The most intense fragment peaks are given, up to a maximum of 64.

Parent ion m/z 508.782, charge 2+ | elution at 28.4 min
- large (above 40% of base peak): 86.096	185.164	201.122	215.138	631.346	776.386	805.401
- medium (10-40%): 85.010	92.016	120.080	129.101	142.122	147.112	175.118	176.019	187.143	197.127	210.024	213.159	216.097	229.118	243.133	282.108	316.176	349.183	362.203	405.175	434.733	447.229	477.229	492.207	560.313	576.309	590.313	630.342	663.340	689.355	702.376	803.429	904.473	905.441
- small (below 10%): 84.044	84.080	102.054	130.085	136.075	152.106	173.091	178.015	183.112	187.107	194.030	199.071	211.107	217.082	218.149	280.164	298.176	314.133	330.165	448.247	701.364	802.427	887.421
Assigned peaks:
- y1 +K, 147.112
- y2 +A, 218.149
- y6, 630.342
- y8 +TA, 802.427
- b2 +LT, 215.138
- y1-18, 129.101
- y1-17, 130.085
- y2-17, 201.122
- b2-18, 197.127
- b3-18, 298.176
- a2, 187.143
- internal PES, 314.133
- imm. E-18, 84.044
- imm. K-17, 84.080
- imm. L/I, 86.096
- imm. E, 102.054
Match: LTTAPESVAK
Confidence in the match: 90%
Other possibilities: n/a
Modified residues: none | Chemical formula: C44H77N11O16 | Share of listed intensity explained: 30% | Cleavages seen: 4 of 9 | Protein: Archaeal Rqc2 homolog aRqcH (rqcH, A0A8T4H058) | Taxon: Methanococcus maripaludis | Precursor neutral mass: 1015.549 Da
Another precursor seems to contribute: LVSQIDNTK (2+, m/z 509.28): b2 213.159, y3 362.203, y4 477.229, y5 590.313, y7 805.401, y8 904.473

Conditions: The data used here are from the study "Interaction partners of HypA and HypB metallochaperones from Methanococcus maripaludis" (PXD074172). Taxon: Methanococcus maripaludis. Experimental condition: material: Strep-Tactin affinity-purified protein complexes. Protease for the digest: trypsin. Instrument | Orbitrap Fusion Lumos.